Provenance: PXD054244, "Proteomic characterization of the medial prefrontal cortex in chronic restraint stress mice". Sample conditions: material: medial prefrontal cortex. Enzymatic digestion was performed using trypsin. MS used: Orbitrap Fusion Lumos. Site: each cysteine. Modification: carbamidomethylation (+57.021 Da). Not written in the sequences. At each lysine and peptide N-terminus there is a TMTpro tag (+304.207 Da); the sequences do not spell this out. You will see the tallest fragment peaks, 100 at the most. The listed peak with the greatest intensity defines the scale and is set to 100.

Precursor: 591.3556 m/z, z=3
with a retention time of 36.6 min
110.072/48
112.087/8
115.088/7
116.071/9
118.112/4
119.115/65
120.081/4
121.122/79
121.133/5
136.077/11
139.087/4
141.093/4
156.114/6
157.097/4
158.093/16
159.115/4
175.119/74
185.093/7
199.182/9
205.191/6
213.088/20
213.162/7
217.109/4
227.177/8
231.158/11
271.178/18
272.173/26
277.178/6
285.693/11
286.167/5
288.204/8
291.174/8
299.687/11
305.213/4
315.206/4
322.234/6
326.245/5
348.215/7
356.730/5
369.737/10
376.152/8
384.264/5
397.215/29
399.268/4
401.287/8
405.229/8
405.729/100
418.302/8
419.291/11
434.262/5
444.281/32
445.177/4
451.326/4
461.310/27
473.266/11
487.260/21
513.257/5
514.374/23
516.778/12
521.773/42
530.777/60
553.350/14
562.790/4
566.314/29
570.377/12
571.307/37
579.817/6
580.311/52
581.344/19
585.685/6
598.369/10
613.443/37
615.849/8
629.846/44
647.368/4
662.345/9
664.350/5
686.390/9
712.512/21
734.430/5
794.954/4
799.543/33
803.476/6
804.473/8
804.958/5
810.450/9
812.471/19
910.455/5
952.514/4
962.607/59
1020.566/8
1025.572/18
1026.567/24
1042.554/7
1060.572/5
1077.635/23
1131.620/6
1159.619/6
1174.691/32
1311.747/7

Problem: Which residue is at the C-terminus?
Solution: Arginine [R].

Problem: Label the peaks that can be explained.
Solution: 175.119 y1+ +R | 288.204 y2+ +L | 401.287 y3+ +L | 514.374 y4+ +L | 613.443 y5+ +V | 712.512 y6+ +V | 799.543 y7+ +S | 962.607 y8+ +Y | 1077.635 y9+ +D | 1174.691 y10+ +P | 1311.747 y11+ +H | 461.310 b1+ +R | 231.158 b1++ | 598.369 b2+ +H | 299.687 b2++ | 348.215 b3++ +P | 810.450 b4+ +D | 405.729 b4++ | 487.260 b5++ +Y | 530.777 b6++ +S | 1159.619 b7+ +V | 580.311 b7++ | 629.846 b8++ +V | 686.390 b9++ +L | 158.093 y1-NH3+ | 271.178 y2-NH3+ | 384.264 y3-NH3+ | 647.368 y11-H2O++ | 581.344 b2-NH3+ | 291.174 b2-NH3++ | 397.215 b4-NH3++ | 1042.554 b6-H2O+ | 521.773 b6-H2O++ | 571.307 b7-H2O++ | 734.430 b10-NH3++ | 570.377 a2+ | 1131.620 a7+ | 585.685 prec-NH3+++ | 185.093 int(PD-CO) | 199.182 int(LL-CO) | 213.088 int(PD) | 213.162 int(VL) | 227.177 int(LL) | 326.245 int(VLL) | 376.152 int(PDY) | 110.072 imm. H | 112.087 imm. R-NH3 | 136.077 imm. Y | 305.213 intact tag

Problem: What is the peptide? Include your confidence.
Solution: {"RHPDYSVVLLLR": 0.99}

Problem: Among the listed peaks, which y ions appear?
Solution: y1, y2, y3, y4, y5, y6, y7, y8, y9, y10 and y11.

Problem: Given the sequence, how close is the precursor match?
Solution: m/z calculated: 591.3549. Resulting error: +1.2 ppm.

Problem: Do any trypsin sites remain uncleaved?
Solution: 1; cleavage was missed after R1.